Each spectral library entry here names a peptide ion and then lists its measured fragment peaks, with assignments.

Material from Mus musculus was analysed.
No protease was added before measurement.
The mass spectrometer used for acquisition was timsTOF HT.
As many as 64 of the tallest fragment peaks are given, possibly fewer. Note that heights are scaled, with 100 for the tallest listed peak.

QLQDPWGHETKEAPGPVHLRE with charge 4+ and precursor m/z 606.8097
201.0833 13
277.6550 10 y4++
352.1974 13 b3-H2O+
353.0826 9
353.1862 11 b3-NH3+
354.1836 10
357.1804 10
375.7166 18 y6++
404.2296 22 y7++
417.2429 15 y3+
418.7046 9
440.2148 9
452.7558 100 y8++
459.7222 10
467.2244 54 b4-H2O+
467.2325 10
468.2337 15
471.2360 12
486.0001 18
488.2715 22 y9++
493.1815 10
499.5849 10
510.6119 9
516.7886 10
533.9188 9
533.9391 10 y14+++
534.2834 18
542.0238 9
542.7747 10
552.9556 55 y15+++
553.5947 10
554.3046 59 y4+
554.3187 30
565.8005 11
570.2964 9
596.7596 13
598.8004 11
602.3036 61 prec-H2O++++
602.5522 95 prec-NH3++++
602.5620 10
602.7977 11 prec-NH3++++ 13C
614.9830 22 y16+++
631.2880 15
642.3292 9
647.3296 84 y17+++
653.3688 21 y5+
664.6433 10
670.0201 9
685.6736 36 y18+++
685.6849 9
686.0176 18
696.3467 10
722.3524 24
728.3654 9 y19+++
743.3693 12
750.4333 14 y6+
807.3749 9 b7-H2O+
807.4508 38 y7+
828.9198 13 y15++
829.3743 10 b15-NH3++
830.3879 13
904.5040 57 y8+
922.4693 10
971.4947 16
Certainty: very high

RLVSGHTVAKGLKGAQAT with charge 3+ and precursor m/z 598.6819
301.1475 16 y3-H2O+
311.6914 36
326.1946 16
354.1995 41
356.2285 18 internal VAKG
362.2154 17
367.2138 22 b7-H2O++
372.7282 16
376.2128 81 b7++
376.7099 18
379.1369 18
407.1685 20
416.7421 27 b8-H2O++
425.7444 40 b8++
452.2638 17 b9-H2O++
461.2643 40 b9++
461.2798 20
462.2485 19
487.3313 23
492.6392 18
492.9655 18
493.6358 15
498.6408 15
498.9756 21
504.1924 16
509.9517 17
513.3129 100 b5+
514.6350 20
516.6454 16
523.6362 20
529.6429 26
539.7374 16
540.3318 17
543.9872 70
544.8093 27
547.6533 19
552.9914 47
553.6553 24
553.6650 34
553.8243 38 b11++
558.9933 26
559.0020 84
564.8295 17
565.3386 17
573.3360 16
587.0090 44
587.0868 16
593.0074 52 prec-NH3+++
593.0162 32
593.3528 39
610.3610 37 b12++
618.8850 17
650.3749 27 b6+
674.3947 17
674.4125 15 b13++
689.9377 19
703.4288 17
738.9475 24
745.4141 53 y8+
747.4615 24
773.9581 17
794.4620 19
873.5132 25 y9+
945.5590 16
Certainty: very high

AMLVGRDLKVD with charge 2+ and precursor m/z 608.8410
203.0826 14 b2+
233.1122 5 y2+
256.1647 6
258.0214 4
316.1664 39 b3+
361.2059 14 y3+
387.2415 5
391.7473 13
426.2167 6
439.2566 4
441.2854 17
450.2945 5
451.2515 4 y8++
474.2953 8 y4+
492.7874 14 b9++
499.2975 8
506.8007 13
507.8035 45 y9++
513.3209 5
515.3232 5
515.3344 4
528.3249 34
533.3143 26 b10-H2O++
541.3136 16
542.2834 5
542.3227 100 b10++
564.8145 5 y10-NH3++
570.3380 57
570.3625 4
573.3215 9 y10++
585.3358 4
599.8371 6 prec-H2O++
599.8800 4
600.3362 18 prec-NH3++
600.8222 4
601.3257 5
626.4195 4
631.3097 5
669.4056 82
671.4157 25
690.9703 9
709.7090 6
743.3882 44 b7+
743.4120 5
751.4801 6
768.4695 8
769.4833 6
782.4905 34
802.4409 50 y7+
802.4639 7
803.4465 56
828.4854 6
856.4690 25 b8+
857.4733 28
873.4936 6
873.5086 7
874.4952 7
881.5574 7
901.5128 41 y8+
984.5312 4
984.5695 37 b9+
1014.5883 22 y9+
1014.6039 7
1015.6105 10
Certainty: very high

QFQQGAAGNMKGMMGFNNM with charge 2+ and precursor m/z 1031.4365
277.1453 17
361.1177 28 y3-NH3+
378.1437 56 y3+
386.1815 18 b3-H2O+
404.1924 67 b3+
460.0868 18
467.2595 22
533.2595 21
547.2020 16
548.1833 26
565.2097 23 y5-NH3+
582.2338 24 y5+
583.2366 32
589.2875 20
643.2835 30 b6-NH3+
660.3087 24 b6+
662.2703 16
681.6489 17
691.2434 21
698.3052 20
731.3431 31 b7+
812.1929 17
829.8442 23 y16++
833.0413 20
844.3148 22 y7+
860.9001 17
861.5070 16
885.8629 19
893.8812 20 y17++
897.4092 17
901.3423 19 y8+
919.1181 16
925.7162 18
940.3982 24
949.3914 24
951.4811 33
954.3902 17
956.9108 26 b18++
957.4156 53 b18++ 13C
957.9385 22
963.4299 17
975.7755 21
987.6638 30
988.4599 20
997.4442 34
1014.2481 23
1014.4260 34
1015.4562 24 b10-H2O+
1022.4097 17
1022.4285 19 prec-H2O++
1022.4578 20
1022.9272 100 prec-NH3++
1022.9402 61
1023.4910 20
1029.4396 17 y9+
1033.3679 18
1033.4751 22
1038.8406 18
1065.0415 37
1198.5548 17
1210.8228 17
1223.9244 17
1316.8810 29
1480.6562 20 b14+
Certainty: high